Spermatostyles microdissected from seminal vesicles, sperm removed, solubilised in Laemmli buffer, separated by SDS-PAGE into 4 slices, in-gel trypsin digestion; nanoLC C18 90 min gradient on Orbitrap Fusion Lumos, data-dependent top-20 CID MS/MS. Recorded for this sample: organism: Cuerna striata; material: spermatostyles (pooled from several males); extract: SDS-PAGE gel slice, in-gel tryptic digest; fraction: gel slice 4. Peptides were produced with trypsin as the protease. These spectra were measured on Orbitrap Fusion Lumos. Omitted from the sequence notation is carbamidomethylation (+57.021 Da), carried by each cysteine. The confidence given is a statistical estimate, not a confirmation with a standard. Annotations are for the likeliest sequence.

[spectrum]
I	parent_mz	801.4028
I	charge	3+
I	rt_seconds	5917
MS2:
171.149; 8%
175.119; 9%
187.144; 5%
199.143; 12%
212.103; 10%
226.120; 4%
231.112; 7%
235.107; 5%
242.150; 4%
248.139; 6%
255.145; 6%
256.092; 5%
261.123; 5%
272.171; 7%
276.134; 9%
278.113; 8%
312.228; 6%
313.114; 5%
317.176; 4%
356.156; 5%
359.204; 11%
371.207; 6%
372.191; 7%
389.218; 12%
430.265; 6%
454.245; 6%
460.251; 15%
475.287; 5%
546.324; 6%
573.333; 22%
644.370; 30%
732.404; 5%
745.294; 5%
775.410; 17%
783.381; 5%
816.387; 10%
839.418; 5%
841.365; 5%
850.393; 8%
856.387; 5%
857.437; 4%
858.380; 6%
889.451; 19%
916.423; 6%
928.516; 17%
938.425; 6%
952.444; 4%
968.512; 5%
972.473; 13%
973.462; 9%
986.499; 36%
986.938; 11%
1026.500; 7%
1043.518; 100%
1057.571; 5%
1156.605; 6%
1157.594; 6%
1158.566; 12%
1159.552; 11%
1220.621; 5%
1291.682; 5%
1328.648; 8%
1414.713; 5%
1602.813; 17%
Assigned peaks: y1 +R 175.119, y2 +P 272.171, y3 +S 359.204, y4 +T 460.251, y5 +L 573.333, y6 +A 644.370, y7 +M 775.410, y8 +N 889.451, y9 +P 986.499, y10 +G 1043.518, y11 +L 1156.605, y14 +SGN 1414.713, b2 +QF 276.134, b3 +L 389.218, b8 857.437, y2-NH3 255.145, y9-H2O 968.512, y10-NH3 1026.500, b3-H2O 371.207, b3-NH3 372.191, a2 248.139, internal PN 212.103, internal GPNS 356.156
Call: QFLLGPNSMSGNLGPNMALTSPR - near certain, 99%
Modifications: none
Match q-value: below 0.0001
Protein: Mitochondrial import receptor subunit TOM22 homolog (g.9439, A0A1B6F4I6)
Precursor neutral mass: 2401.187 Da